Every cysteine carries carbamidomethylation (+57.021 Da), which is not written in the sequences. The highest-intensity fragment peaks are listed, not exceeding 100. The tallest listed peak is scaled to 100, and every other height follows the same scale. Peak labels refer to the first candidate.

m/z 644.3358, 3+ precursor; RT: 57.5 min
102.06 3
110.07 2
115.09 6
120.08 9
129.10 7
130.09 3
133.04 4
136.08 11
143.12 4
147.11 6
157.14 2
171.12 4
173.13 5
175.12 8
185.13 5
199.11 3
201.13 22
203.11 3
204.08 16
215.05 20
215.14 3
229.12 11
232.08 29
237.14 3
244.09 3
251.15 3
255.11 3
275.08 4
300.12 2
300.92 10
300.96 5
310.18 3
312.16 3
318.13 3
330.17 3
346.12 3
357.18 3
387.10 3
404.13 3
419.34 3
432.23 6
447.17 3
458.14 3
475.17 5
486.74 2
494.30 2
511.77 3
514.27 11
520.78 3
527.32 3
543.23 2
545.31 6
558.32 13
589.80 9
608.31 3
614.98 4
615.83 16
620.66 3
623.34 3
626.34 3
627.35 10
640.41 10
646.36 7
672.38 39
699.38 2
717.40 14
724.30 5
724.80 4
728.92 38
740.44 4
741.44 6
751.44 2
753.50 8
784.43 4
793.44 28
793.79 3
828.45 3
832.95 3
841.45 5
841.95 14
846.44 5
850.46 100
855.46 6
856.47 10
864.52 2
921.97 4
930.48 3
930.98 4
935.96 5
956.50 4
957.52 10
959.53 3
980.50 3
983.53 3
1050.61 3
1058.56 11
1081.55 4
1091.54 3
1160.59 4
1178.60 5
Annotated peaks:
m/z 850.46: y_14(2+)
m/z 672.38: y_11(2+)
m/z 728.92: y_12(2+)
m/z 232.08: b_2
m/z 793.44: y_13(2+)
m/z 201.13: int(LD-CO)
m/z 204.08: a_2
m/z 615.83: y_10(2+)
m/z 717.40: y_6
m/z 841.95: y_14-NH3(2+)
m/z 558.32: y_9(2+)
m/z 229.12: int(LD)
m/z 514.27: int(DRLE)
m/z 175.12: y_1
m/z 646.36: y_5
m/z 432.23: y_3
m/z 545.31: y_4
m/z 475.17: b_4
m/z 846.44: y_7
m/z 921.97: y_15-NH3(2+)
m/z 930.98: y_15(2+)+i
m/z 133.04: imm C(cam)
m/z 275.08: int(CN)
m/z 244.09: int(NE)
m/z 930.48: y_15(2+)
m/z 215.14: int(TI)
m/z 102.06: imm E
m/z 346.12: b_3
m/z 404.13: int(CNE)
m/z 959.53: y_8
m/z 357.18: int(NEL)
m/z 447.17: a_4
m/z 458.14: b_4-NH3
m/z 620.66: y_15(3+)
m/z 486.74: b_8(2+)
m/z 699.38: y_6-H2O
Best match: ACNELLDRLEATIQER [99%]
Chemical formula: C79H135N25O29S | Theoretical neutral mass: 1929.9578 Da | Backbone bonds with an ion: 14 of 15 | Organism: Carnobacterium maltaromaticum | Order taken from the database: Q14-E15
Likely co-fragmented peptide: KLADVLLPTEDIELAYK, 3+, precursor 644.37. Ions: y_1 147.11, y_2 310.18, y_4 494.30, b_5 527.32, b_6 640.41, y_9 1081.55, y_10 1178.60

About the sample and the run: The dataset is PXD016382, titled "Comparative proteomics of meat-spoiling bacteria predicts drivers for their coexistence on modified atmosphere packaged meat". Sample conditions: material: bacterial cells; medium: meat simulation medium; time: exponential growth phase. Enzyme used for proteolysis: trypsin. Instrument: Q Exactive HF-X, HCD.